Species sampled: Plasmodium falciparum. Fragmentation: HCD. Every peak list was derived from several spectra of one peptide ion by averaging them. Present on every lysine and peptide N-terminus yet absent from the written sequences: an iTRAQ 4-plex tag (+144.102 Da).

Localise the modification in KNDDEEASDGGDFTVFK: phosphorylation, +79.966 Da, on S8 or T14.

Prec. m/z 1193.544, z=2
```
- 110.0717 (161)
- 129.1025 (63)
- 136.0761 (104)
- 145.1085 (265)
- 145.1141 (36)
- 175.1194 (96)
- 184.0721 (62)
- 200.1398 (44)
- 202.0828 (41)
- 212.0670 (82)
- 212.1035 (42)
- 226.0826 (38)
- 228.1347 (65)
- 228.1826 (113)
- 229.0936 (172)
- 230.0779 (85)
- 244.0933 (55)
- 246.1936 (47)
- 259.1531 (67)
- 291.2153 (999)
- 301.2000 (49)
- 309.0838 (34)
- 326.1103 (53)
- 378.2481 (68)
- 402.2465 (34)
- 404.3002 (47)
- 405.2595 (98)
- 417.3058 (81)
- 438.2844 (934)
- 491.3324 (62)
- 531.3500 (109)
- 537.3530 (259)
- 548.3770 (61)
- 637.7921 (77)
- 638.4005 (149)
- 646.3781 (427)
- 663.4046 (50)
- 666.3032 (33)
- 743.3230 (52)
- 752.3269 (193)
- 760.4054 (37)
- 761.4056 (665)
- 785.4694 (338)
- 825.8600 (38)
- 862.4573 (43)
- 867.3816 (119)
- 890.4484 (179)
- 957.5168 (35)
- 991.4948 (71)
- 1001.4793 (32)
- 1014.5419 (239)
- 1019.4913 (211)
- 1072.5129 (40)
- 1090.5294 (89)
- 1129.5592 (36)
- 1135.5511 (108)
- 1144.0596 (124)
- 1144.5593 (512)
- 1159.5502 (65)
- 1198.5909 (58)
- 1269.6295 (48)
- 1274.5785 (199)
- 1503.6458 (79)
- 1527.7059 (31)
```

It is on S8, making the peptide KNDDEEAS(ph)DGGDFTVFK. The fragment evidence, y4 at 638.4005, y5 at 785.4694 and y8 at 1014.5419, agrees with S8 but not with T14.

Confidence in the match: very high
Peak labels:
mz,ion
145.1085,whole tag
202.0828,int. ND-28
230.0779,int. ND
291.2153,y1
417.3058,b1
438.2844,y2
531.3500,b2
537.3530,y3
637.7921,b9-98^2
638.4005,y4
646.3781,b3
666.3032,b10-98^2
752.3269,b12-98^2
761.4056,b4
785.4694,y5
825.8600,b13-98^2
862.4573,a5
890.4484,b5
957.5168,y7
991.4948,a6
1001.4793,b6-18
1014.5419,y8
1019.4913,b6
1072.5129,b7-18
1090.5294,b7
1129.5592,y9
1144.5593,precursor-98^2
1159.5502,b8-98
1198.5909,y10-98
1269.6295,y11-98
1274.5785,b9-98
1503.6458,b12-98
1527.7059,y13-98